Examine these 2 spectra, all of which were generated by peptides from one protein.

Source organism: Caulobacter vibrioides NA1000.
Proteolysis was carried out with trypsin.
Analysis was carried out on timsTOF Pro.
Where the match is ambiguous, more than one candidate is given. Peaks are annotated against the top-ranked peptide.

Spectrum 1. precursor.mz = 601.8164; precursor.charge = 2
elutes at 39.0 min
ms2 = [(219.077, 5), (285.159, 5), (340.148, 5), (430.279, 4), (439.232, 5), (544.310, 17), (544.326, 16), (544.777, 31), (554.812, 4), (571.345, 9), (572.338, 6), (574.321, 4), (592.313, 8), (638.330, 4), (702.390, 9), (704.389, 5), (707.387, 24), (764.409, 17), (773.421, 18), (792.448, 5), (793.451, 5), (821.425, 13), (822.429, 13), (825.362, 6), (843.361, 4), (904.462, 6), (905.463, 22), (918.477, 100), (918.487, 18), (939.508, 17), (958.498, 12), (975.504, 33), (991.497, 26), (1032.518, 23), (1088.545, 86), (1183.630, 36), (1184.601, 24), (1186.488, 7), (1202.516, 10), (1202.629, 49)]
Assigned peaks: 430.279 y4, 544.326 y5, 707.387 y6, 764.409 y7, 821.425 y8, 918.477 y9, 975.504 y10, 1032.518 y11, 285.159 b4, 439.232 b6, 1202.629 parent, 822.429 y8 iso1
Rank 1: IGGGPGGYNAAIR, probability 99%

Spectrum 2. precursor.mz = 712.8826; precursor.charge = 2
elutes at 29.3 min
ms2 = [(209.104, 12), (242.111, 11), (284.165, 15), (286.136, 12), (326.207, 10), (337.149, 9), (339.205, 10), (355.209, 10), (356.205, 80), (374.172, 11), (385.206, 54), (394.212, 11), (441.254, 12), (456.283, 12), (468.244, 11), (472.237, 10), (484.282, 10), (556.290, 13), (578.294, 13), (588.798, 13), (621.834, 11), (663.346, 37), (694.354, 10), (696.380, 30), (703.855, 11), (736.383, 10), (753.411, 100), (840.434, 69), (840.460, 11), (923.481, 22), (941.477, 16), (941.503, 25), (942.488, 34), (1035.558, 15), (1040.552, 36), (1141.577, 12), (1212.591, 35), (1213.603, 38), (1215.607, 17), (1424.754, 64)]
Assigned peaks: 355.209 y3, 696.380 y6, 753.411 y7, 840.434 y8, 941.477 y9, 1040.552 y10, 578.294 y11^2, 1212.591 y12, 663.346 y13^2, 385.206 b4, 484.282 b5, 1141.577 b12, 736.383 y7-NH3, 923.481 y9-H2O, 456.283 a5, 1424.754 parent, 209.104 internal AH, 242.111 internal SGP, 286.136 internal IGD, 1213.603 y12 iso1
Rank 1: VIGDVTSGPMLAHK, probability 99%

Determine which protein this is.
Dihydrolipoyl dehydrogenase (CCNA_00346, A0A0H3C3C8).

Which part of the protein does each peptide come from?
IGGGPGGYNAAIR (9-21), VIGDVTSGPMLAHK (310-323).

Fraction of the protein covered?
They cover 6% of the protein, 27 of its 466 residues.